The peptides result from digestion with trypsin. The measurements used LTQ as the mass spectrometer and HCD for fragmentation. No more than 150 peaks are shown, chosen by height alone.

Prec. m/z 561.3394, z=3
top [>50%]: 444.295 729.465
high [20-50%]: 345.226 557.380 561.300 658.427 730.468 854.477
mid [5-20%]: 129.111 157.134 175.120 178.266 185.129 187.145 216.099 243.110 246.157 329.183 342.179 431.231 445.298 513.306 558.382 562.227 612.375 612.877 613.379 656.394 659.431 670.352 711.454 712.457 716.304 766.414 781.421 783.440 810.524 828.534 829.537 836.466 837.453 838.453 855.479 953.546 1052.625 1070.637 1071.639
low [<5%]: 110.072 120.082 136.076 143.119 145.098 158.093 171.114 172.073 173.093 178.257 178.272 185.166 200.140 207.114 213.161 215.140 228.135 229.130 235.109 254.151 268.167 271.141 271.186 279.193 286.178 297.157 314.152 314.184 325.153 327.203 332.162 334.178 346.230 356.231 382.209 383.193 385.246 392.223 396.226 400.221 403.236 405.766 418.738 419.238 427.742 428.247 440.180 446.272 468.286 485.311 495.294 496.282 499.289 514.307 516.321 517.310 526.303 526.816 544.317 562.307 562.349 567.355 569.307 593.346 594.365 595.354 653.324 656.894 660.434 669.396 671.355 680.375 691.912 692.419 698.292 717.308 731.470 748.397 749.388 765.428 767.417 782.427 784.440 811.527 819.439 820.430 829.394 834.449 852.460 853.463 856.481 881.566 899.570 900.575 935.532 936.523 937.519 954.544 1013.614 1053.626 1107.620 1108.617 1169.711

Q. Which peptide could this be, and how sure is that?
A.
#1 ALTNLVGNAVATIVVAR	0.99

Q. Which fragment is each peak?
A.
ion	m/z
int(AV-CO)	143.119
int(AT-CO)	145.098
a2	157.134
y1-NH3	158.093
int(AV)	171.114
int(GN)	172.073
int(AT)	173.093
y1	175.120
b2	185.129
int(LV-CO)	185.166
int(LT-CO)	187.145
int(NL-CO)	200.140
int(LV)	213.161
int(LT)	215.140
int(TN)	216.099
int(NL)	228.135
y2-NH3	229.130
int(GNA)	243.110
y2	246.157
b3-H2O	268.167
int(VGN)	271.141
y5++	279.193
b3	286.178
int(NLV)	327.203
int(LTN)	329.183
int(VGNA)	342.179
y3	345.226
y3 13C	346.230
y7-H2O++	356.231
b4-H2O	382.209
b4-NH3	383.193
int(VATI)	385.246
b4	400.221
y8-H2O++	405.766
y4	444.295
y4 13C	445.298
a5	485.311
b5-H2O	495.294
b5-NH3	496.282
b5	513.306
b5 13C	514.307
y11-H2O++	526.816
y5	557.380
y5 13C	558.382
b6-H2O	594.365
b6-NH3	595.354
b6	612.375
b6 13C	613.379
y6	658.427
y6 13C	659.431
y6 13C2	660.434
b7	669.396
y7-H2O	711.454
y7-H2O 13C	712.457
y7	729.465
y7 13C	730.468
y7 13C2	731.470
b8-H2O	765.428
b8-NH3	766.414
b8-NH3 13C	767.417
b8	783.440
b8 13C	784.440
y8-H2O	810.524
y8-H2O 13C	811.527
y8	828.534
y8 13C	829.537
b9-H2O	836.466
b9-NH3	837.453
b9-NH3 13C	838.453
b9	854.477
b9 13C	855.479
b9 13C2	856.481
y9-H2O	881.566
y9	899.570
y9 13C	900.575
b10-H2O	935.532
b10-NH3	936.523
b10-NH3 13C	937.519
b10	953.546
b10 13C	954.544
y10	1013.614
y11-H2O	1052.625
y11-H2O 13C	1053.626
y11	1070.637
y11 13C	1071.639
b12-H2O	1107.620
b12-H2O 13C	1108.617
y12	1169.711

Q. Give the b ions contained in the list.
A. b2, b3, b4, b5, b6, b7, b8, b9 and b10.

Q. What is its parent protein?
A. C4-dicarboxylate transport protein (dctA, Q2K5Z8), residues 397 to 413.

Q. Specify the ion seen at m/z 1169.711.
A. Ion: y12. m/z: 1169.711. Corresponds to the last 12 residues (VGNAVATIVVAR), charge 1+.

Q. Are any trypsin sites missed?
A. No site was missed.